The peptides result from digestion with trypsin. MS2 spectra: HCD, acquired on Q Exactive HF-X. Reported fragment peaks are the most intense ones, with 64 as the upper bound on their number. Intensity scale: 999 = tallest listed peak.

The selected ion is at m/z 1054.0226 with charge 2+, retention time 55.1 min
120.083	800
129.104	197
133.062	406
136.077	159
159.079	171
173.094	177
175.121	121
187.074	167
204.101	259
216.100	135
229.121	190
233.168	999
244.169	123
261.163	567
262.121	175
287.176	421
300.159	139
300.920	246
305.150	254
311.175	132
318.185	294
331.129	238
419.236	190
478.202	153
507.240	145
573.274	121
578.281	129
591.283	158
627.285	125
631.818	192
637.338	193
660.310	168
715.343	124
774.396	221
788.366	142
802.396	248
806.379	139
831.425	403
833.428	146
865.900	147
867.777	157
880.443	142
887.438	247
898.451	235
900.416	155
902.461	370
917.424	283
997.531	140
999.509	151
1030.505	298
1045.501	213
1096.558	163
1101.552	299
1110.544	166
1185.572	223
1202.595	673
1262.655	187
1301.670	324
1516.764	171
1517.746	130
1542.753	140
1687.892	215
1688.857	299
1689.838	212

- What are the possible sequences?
    LFGTGDSQVTALDHVNFTAN: 99%

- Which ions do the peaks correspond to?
  m/z 133.06: y1
m/z 204.10: y2
m/z 305.15: y3
m/z 802.40: y7
m/z 917.42: y8
m/z 1030.51: y9
m/z 1101.55: y10
m/z 1202.60: y11
m/z 1301.67: y12
m/z 1516.76: y14
m/z 261.16: b2
m/z 318.19: b3
m/z 419.24: b4
m/z 591.28: b6
m/z 806.38: b8
m/z 187.07: y2-NH3
m/z 1185.57: y11-NH3
m/z 573.27: b6-H2O
m/z 660.31: b7-H2O
m/z 788.37: b8-H2O
m/z 887.44: b9-H2O
m/z 233.17: a2
m/z 1045.50: p-NH3^2
m/z 159.08: internal-GT
m/z 173.09: internal-TA
m/z 216.10: internal-SQ
m/z 229.12: internal-LD
m/z 262.12: internal-NF
m/z 300.16: internal-ALD
m/z 331.13: internal-DSQ
m/z 120.08: immonium F

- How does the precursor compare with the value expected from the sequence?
  The deviation from the calculated m/z of 1054.0082 is +13.7 ppm.

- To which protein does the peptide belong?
  ABC transporter ATP-binding protein (KII88_06090, A0AB35FZE8, Leuconostoc gelidum), residues 12 to 31; the same sequence is also encoded elsewhere (other genes: 1).

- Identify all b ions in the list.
  b2, b3, b4, b6 and b8.

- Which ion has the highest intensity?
  That's a2 at m/z 233.168, in other words the first 2 residues (LF), charge 1+, minus CO.